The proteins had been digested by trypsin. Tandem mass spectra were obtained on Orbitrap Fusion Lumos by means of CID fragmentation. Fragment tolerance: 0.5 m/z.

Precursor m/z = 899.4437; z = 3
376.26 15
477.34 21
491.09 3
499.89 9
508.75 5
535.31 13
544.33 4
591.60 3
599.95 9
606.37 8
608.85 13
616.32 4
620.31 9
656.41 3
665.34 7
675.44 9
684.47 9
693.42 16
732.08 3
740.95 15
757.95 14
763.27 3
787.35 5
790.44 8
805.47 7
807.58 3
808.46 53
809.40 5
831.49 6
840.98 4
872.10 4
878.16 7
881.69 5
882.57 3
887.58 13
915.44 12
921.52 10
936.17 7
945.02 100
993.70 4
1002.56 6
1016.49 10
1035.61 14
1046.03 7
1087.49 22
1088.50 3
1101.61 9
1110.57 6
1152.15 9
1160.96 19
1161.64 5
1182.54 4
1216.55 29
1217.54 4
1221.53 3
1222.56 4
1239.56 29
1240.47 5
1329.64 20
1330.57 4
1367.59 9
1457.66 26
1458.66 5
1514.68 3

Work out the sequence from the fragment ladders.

A neutral mass of 2695.309 Da follows from the precursor at m/z 899.4437 with charge 3+.

Start at 19.018 (water plus a proton) and follow the y series from the C-terminus:
y1 376.26: +357.24 = K(+229.16)
y2 477.34: +101.08 = T
y3 606.37: +129.03 = E
y4 693.42: +87.05 = S
y5 808.46: +115.04 = D
y6 921.52: +113.06 = L/I
y7 1035.61: +114.09 = N
y8 1182.54: +146.93 = perhaps F, or M(+15.99)
y9 1239.56: +57.02 = G
y10 1367.59: +128.03 = Q
The last y ion falls 1328.73 short of MH+, which corresponds to unidentified residues

b ions: N-terminus first, starting mass one proton (1.007):
b 616.32: +615.31 = unidentified residues
b 787.35: +171.03 = perhaps G + N (order unknown)
b 915.44: +128.09 = Q
b 1016.49: +101.05 = T
b 1087.49: +71.00 = A
b 1216.55: +129.06 = E
b 1329.64: +113.09 = L/I
b 1457.66: +128.02 = Q
b 1514.68: +57.02 = G

These singly charged ions give only part of the sequence: (615.31 Da)(171.03 Da)QTAELQG(146.93 Da)NLDSETK(tmt). L stands for leucine or isoleucine, which have the same mass.

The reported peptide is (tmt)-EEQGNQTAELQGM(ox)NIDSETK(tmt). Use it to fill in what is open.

615.31 Da is (tmt)-EEQ, whose residues add up to 615.307.
171.03 Da is GN, whose residues add up to 171.064.
146.93 Da is M(ox), whose residues add up to 147.035.
Peptide mass: 2695.301 Da (calculated).

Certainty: confident
Identified fragments:
y1 +K(tmt) 376.26
y2 +T 477.34
y3 +E 606.37
y4 +S 693.42
y5 +D 808.46
y6 +I 921.52
y7 +N 1035.61
y8 +M(ox) 1182.54
y9 +G 1239.56
y9(2+) 620.31
y10 +Q 1367.59
y10(2+) 684.47
y11(2+) +L 740.95
y12(2+) +E 805.47
y13(2+) +A 840.98
b3 +(tmt)-EEQ 616.32
b5 +GN 787.35
b6 +Q 915.44
b7 +T 1016.49
b8 +A 1087.49
b9 +E 1216.55
b9(2+) 608.85
b10 +L 1329.64
b10(2+) 665.34
b11 +Q 1457.66
b12 +G 1514.68
b12(2+) 757.95
b13(2+) +M(ox) 831.49
b15(2+) +NI 945.02
b16(2+) +D 1002.56
b17(2+) +S 1046.03
b18(2+) +E 1110.57
y5-H2O 790.44
y9-H2O 1221.53
y9-NH3 1222.56
b18-H2O(2+) 1101.61
b19-H2O(2+) 1152.15
y10-H2O(2+) or y4-H2O 675.44
y5 isotope 809.40
b8 isotope 1088.50
b9 isotope 1217.54
y9 isotope 1240.47
b10 isotope 1330.57
b11 isotope 1458.66